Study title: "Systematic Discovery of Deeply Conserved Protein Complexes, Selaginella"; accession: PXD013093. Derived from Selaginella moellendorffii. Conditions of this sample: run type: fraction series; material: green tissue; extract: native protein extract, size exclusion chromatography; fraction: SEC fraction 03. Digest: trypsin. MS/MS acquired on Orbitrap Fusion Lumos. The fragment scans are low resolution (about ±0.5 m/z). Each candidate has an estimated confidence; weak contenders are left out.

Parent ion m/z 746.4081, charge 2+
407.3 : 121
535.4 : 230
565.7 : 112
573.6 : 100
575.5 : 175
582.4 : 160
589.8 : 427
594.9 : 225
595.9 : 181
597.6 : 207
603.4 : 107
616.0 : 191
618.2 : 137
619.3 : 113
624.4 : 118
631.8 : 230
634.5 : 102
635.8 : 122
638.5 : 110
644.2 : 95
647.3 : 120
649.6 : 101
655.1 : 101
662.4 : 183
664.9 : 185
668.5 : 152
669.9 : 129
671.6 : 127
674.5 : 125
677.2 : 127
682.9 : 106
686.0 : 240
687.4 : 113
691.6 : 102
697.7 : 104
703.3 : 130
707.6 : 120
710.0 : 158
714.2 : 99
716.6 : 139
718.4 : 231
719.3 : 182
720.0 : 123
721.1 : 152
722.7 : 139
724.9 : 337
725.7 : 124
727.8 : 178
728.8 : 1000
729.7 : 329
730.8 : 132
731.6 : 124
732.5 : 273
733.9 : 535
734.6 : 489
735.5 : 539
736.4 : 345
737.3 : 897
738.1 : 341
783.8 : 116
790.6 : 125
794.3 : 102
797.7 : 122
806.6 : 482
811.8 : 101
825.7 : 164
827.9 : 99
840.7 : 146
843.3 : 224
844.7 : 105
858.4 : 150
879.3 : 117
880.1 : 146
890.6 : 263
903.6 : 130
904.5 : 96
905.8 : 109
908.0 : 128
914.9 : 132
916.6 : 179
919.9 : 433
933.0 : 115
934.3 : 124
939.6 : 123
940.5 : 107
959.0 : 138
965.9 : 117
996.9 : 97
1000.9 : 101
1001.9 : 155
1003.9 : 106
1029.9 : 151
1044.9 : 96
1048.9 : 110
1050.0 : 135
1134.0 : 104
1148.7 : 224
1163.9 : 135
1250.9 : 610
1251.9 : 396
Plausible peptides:
  LQSDELATVQLFK (confidence 99%)
PTMs: none
Molecular formula: C67H110N16O22
Theoretical neutral mass: 1490.7981 Da
Precursor error: +2.4 ppm
Precursor neutral mass: 1490.802 Da
Order not shown by the fragments: L1-Q2, D4-E5, L11-K13
Peak labels: y3 at 407.3, y4 at 535.4, y5 at 634.5, y6 at 735.5, y7 at 806.6, y8 at 919.9, y10 at 1163.9, y11 at 1250.9, b8 at 858.4, b6-H2O at 668.5, b9-H2O at 939.6, parent-H2O++ at 737.3, y11 isotope at 1251.9